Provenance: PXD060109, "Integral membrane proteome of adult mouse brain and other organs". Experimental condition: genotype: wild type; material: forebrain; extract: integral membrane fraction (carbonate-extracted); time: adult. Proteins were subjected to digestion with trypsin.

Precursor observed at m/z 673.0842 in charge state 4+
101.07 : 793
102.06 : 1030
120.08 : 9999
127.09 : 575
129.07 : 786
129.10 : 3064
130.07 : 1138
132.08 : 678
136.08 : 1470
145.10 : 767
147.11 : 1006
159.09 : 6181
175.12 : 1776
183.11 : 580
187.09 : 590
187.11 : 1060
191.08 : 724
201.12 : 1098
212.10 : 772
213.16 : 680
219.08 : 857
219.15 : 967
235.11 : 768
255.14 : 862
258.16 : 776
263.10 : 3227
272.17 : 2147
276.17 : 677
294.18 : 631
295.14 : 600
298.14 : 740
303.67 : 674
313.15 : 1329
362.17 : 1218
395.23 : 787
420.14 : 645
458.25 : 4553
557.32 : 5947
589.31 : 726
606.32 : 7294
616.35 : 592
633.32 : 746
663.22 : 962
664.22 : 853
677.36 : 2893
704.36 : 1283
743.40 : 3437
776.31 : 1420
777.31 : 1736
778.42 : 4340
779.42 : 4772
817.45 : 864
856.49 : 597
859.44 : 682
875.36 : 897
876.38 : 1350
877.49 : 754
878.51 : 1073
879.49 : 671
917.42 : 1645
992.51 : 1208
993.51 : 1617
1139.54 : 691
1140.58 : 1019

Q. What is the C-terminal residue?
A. R, that is, arginine.

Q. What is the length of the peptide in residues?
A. 21 residues in total.

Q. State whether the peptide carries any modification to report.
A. No modification to report.

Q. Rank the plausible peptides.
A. FKDLEALEEEKEQEDLWVWPR - confident, 99%

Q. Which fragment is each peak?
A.
Q immonium 101.07
E immonium 102.06
F immonium 120.08
W immonium 159.09
y(1) 175.12
y(2)-17 255.14
b(2)-18 258.16
y(2) 272.17
b(2) 276.17
y(3) 458.25
y(4) 557.32
b(5) 633.32
b(6) 704.36
y(5) 743.40
b(7) 817.45
y(6) 856.49
b(15)^2 917.42
Likely interfering peptide: GADC[Carbamidomethyl]C[Carbamidomethyl]VLVFDVTAPNTFK, charge 3, m/z 671.99; its peaks: b(2) 129.07, y(1) 147.11, y(2) 294.18, y(3) 395.23, y(5) 606.32, b(6) 663.22, y(6) 677.36, b(7) 776.31, y(9) 992.51